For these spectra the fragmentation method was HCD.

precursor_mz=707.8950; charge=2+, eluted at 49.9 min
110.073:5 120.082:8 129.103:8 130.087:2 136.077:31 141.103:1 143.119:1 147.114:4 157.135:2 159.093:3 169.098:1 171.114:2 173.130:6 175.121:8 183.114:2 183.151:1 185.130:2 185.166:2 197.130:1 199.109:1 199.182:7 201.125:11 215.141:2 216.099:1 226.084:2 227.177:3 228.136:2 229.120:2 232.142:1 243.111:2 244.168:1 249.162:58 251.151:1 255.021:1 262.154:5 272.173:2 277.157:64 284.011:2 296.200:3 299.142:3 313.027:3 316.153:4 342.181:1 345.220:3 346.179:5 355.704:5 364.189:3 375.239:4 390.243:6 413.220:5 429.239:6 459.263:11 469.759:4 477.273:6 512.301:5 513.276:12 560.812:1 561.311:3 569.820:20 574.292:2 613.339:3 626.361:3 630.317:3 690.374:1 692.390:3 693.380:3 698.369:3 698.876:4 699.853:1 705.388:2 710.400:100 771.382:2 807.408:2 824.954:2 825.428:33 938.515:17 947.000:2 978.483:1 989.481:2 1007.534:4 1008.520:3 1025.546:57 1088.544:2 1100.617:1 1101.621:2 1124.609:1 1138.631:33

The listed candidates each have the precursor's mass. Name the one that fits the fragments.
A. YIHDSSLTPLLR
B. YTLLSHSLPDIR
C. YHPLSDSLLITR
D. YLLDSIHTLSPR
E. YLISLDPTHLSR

Option: E; peptide: YLISLDPTHLSR.

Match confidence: secure, 99%
Labelled peaks:
710.400 → y6
277.157 → b2
249.162 → a2
1025.546 → y9
1138.631 → y10
825.428 → y7
136.077 → immonium Y
569.820 → y10^2
938.515 → y8
513.276 → y9^2
201.125 → int(IS)
459.263 → b4-H2O
175.121 → y1
199.182 → int(LI-CO)
477.273 → b4
429.239 → int(ISLD)
390.243 → b3
173.130 → int(IS-CO)
110.073 → immonium H
262.154 → y2
355.704 → y6^2
512.301 → y4
413.220 → y7^2
375.239 → y3
1007.534 → y9-H2O
316.153 → int(SLD)
469.759 → y8^2
692.390 → y6-H2O
227.177 → int(LI)
1008.520 → y9-NH3
626.361 → y11^2
693.380 → y6-NH3
561.311 → y10-NH3^2
183.114 → int(IS-H2O)
705.388 → b6
229.120 → int(LD)
171.114 → int(PT-CO)
199.109 → int(PT)
560.812 → y10-H2O^2
251.151 → int(HL)